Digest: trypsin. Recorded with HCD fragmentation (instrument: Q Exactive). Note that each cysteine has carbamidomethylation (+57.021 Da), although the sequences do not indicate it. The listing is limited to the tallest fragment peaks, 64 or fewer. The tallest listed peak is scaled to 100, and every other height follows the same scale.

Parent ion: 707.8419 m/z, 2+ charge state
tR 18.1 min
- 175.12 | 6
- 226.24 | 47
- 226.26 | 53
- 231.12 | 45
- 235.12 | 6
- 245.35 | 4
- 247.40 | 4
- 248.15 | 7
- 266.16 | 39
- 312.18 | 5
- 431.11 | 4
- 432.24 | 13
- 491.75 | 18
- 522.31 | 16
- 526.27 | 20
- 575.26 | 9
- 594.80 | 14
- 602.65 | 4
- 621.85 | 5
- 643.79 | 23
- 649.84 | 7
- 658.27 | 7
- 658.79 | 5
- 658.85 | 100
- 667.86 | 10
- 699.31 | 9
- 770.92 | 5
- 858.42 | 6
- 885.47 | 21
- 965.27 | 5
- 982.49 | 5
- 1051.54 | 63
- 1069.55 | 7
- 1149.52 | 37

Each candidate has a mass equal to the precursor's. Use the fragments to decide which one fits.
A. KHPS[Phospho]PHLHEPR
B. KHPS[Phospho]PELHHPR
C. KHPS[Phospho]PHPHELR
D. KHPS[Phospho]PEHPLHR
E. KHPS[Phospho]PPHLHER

D

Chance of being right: 99%
Interpreted peaks: y1 = 175.12, int. HP = 235.12, b2-H2O = 248.15, b2 = 266.16, y2 = 312.18, b4-H3PO4 = 432.24, y4 = 522.31, y9-H3PO4 2+ = 526.27, y9 2+ = 575.26, y10-H3PO4 2+ = 594.80, y10 2+ = 643.79, precursor-H3PO4 2+ = 658.85, y7 = 885.47, y9-H3PO4 = 1051.54, y9 = 1149.52